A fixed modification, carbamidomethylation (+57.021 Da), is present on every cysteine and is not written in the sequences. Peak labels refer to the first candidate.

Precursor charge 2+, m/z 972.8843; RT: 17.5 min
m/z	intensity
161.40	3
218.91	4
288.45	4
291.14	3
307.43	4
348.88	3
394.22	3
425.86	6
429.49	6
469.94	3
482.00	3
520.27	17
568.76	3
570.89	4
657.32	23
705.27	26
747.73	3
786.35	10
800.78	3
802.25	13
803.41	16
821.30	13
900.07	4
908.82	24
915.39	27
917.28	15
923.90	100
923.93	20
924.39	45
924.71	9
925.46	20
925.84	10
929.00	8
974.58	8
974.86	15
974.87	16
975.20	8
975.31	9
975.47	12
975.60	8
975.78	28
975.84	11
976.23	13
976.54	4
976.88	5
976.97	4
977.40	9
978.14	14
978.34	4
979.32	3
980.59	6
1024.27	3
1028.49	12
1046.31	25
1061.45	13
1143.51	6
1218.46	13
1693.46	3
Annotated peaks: 802.25 = y6; 917.28 = y7 +D; 1046.31 = y8 +E; 908.82 = y16(2+); 657.32 = b7; 786.35 = b8 +E; 1028.49 = b10 +LE; 1143.51 = b11 +D; 1061.45 = y9-98; 800.78 = y13-17(2+); 923.90 = precursor-98(2+)
Suggested sequence: KGAAEEAELEDS(+79.97)DDEEK (50%)
Neutral mass: 1943.754 Da

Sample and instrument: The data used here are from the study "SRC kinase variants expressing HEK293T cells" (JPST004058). Sample: Homo sapiens. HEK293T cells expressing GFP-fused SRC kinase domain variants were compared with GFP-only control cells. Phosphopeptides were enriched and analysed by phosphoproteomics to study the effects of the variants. Digestion was done with trypsin.